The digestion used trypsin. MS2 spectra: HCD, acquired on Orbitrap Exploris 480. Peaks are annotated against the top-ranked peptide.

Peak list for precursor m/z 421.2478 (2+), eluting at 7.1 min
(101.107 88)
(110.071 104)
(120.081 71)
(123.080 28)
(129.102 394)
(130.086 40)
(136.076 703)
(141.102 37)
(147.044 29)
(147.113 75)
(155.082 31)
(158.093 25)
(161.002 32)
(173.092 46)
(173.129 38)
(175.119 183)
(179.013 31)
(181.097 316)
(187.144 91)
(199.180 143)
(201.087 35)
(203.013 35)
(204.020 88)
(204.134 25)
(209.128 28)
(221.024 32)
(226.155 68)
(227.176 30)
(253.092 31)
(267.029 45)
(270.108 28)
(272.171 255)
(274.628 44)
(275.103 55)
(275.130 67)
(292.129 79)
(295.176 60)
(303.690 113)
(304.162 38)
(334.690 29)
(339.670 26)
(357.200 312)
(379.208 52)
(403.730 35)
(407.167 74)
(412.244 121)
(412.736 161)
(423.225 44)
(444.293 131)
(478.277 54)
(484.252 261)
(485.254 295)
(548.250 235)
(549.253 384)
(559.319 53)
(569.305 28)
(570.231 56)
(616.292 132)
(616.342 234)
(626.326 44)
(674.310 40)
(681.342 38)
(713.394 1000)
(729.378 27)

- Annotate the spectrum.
  - y_1, 175.12
- y_4, 444.29
- y_5, 559.32
- y_6, 616.34
- y_7, 713.39
- y_7++, 357.20
- b_2, 226.16
- y_1-NH3, 158.09
- b_2-NH3, 209.13
- a_1, 101.11
- precursor-H2O++, 412.24
- precursor-NH3++, 412.74
- int. PGD, 270.11

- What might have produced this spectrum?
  {"KPGDAVVR": "almost certain"}